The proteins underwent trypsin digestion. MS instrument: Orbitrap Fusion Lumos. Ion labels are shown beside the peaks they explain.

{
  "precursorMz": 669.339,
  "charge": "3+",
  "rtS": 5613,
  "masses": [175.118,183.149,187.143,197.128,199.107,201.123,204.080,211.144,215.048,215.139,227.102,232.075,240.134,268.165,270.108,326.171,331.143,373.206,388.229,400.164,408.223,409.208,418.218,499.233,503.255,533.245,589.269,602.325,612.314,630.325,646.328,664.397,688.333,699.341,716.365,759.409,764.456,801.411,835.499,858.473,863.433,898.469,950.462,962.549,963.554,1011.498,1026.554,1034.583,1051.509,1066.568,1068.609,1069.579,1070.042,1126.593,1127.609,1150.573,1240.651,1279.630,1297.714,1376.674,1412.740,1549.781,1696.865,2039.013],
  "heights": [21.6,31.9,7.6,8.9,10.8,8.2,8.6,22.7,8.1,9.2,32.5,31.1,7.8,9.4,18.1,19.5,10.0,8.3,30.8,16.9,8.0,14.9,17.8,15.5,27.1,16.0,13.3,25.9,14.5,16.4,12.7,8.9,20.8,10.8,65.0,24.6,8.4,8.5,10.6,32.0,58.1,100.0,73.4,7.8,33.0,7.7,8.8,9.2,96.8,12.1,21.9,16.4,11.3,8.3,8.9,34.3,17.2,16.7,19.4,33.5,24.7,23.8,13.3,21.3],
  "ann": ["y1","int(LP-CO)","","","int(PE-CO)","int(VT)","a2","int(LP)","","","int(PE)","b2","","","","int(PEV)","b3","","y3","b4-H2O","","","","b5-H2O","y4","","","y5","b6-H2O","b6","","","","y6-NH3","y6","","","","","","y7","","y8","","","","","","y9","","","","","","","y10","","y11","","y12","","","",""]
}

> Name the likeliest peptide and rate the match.
#1 AC[Carbamidomethyl]VSVLPEVTSFNVDNVR 99%
Likely interfering peptide: ITNPIVNDLFHDGLTKPLVNNADR, 4+, precursor 669.86. Ions: b2 215.139, y5 589.269, y6 688.333, y8 898.469, b10 1127.609, y12 1297.714, y13 1412.740, y15 1696.865, y18 2039.013